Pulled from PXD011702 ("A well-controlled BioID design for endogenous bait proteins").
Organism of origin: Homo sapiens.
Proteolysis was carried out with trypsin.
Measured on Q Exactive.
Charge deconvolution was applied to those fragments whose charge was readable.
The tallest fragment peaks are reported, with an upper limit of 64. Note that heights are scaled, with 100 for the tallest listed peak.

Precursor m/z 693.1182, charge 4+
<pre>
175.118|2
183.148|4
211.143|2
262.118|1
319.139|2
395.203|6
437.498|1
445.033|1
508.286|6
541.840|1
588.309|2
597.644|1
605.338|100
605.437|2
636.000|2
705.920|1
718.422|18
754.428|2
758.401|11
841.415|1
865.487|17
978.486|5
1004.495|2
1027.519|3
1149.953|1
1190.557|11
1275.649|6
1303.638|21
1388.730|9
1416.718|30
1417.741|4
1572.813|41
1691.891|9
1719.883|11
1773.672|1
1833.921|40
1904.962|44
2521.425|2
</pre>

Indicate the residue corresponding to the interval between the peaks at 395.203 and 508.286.
The residue mass of leucine or isoleucine (L/I) is 113.084, which matches the gap of 113.083.

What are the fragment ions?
{"175.118": "y1 +R", "395.203": "y3 +GY", "508.286": "y4 +L", "605.338": "y5 +P", "718.422": "y6 +L", "865.487": "y7 +F", "841.415": "b7", "978.486": "b8 +H", "1190.557": "b10 +PD", "1303.638": "b11 +L", "1416.718": "b12 +I", "758.401": "b13^2+ +V", "1572.813": "b14 +G", "1719.883": "b15 +F", "1833.921": "b16 +N", "1904.962": "b17 +A", "588.309": "y5-NH3", "1275.649": "a11", "1388.730": "a12", "1691.891": "a15", "183.148": "int LP-CO", "211.143": "int LP", "262.118": "int FN", "319.139": "int GFN"}

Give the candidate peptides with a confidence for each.
VSQLFHEHPDLIVGFNAFLPLGYR
Conf.: 99%

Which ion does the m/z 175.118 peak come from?
The peak at m/z 175.118 comes from y1, that is, the last residue (R), charge 1+.